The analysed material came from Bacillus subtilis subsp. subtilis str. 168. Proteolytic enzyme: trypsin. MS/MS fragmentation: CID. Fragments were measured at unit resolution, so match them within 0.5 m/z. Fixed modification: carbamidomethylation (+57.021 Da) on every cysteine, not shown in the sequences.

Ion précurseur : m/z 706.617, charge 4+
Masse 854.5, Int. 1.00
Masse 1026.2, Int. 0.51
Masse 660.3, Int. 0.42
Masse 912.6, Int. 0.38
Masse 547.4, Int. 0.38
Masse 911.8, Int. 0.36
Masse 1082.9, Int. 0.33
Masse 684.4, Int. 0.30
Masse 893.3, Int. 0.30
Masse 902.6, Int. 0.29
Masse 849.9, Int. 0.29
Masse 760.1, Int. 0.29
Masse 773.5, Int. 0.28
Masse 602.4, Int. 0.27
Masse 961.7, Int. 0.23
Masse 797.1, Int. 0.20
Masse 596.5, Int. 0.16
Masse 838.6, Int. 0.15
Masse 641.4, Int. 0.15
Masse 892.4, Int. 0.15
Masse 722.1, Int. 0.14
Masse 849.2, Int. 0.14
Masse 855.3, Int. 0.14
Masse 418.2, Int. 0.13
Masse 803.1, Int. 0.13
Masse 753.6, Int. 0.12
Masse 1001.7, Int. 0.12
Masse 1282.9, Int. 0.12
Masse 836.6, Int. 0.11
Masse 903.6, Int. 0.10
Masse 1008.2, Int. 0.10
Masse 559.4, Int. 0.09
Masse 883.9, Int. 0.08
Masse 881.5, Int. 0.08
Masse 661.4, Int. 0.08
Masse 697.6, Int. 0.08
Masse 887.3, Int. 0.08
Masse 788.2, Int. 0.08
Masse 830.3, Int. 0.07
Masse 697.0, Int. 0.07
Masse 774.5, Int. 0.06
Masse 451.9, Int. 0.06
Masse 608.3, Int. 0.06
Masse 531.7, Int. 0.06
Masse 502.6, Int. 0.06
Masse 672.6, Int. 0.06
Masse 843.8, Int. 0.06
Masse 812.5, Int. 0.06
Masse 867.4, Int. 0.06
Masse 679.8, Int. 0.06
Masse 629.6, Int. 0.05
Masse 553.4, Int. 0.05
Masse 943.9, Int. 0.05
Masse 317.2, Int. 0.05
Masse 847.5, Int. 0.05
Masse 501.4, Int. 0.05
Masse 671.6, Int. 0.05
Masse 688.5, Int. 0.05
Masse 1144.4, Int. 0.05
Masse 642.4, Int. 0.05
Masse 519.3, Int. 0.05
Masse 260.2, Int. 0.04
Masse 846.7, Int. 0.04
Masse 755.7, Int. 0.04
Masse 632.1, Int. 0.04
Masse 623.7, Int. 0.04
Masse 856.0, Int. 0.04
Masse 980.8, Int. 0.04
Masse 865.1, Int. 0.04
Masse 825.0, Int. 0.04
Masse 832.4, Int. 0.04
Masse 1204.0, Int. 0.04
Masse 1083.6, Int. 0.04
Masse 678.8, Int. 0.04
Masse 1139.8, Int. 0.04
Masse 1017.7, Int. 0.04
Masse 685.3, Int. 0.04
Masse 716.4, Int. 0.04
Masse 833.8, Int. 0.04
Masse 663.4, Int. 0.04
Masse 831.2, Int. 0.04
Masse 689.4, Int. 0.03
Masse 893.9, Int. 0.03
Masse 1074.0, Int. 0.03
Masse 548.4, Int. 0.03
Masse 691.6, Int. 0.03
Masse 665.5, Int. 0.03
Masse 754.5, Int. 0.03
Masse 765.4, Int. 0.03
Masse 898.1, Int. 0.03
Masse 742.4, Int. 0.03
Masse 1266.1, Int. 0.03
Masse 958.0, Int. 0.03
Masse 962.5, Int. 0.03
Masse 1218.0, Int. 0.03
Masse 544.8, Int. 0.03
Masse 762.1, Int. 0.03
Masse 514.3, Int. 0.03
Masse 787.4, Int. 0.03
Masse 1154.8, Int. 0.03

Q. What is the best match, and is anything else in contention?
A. DPIHRQAPSFDQLSTEVEILETGIK 95%

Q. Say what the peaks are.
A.
m/z 260.2: y2
m/z 317.2: y3
m/z 418.2: y4
m/z 547.4: y5
m/z 548.4: y5 M+1
m/z 602.4: b5-NH3 or b16-H2O+++
m/z 641.4: b17+++
m/z 660.3: y6
m/z 661.4: y6 M+1
m/z 684.4: b18+++
m/z 697.0: b12++
m/z 722.1: b19+++
m/z 753.6: b13++
m/z 760.1: b20+++
m/z 773.5: y7
m/z 774.5: y7 M+1
m/z 797.1: b14++
m/z 803.1: b21+++
m/z 836.6: b22+++
m/z 847.5: b15++
m/z 893.3: b24+++
m/z 902.6: y8 or y16-H2O++
m/z 911.8: y16++ or b16++
m/z 961.7: b17++
m/z 1001.7: y9
m/z 1026.2: b18++
m/z 1082.9: b19++
m/z 1282.9: b23++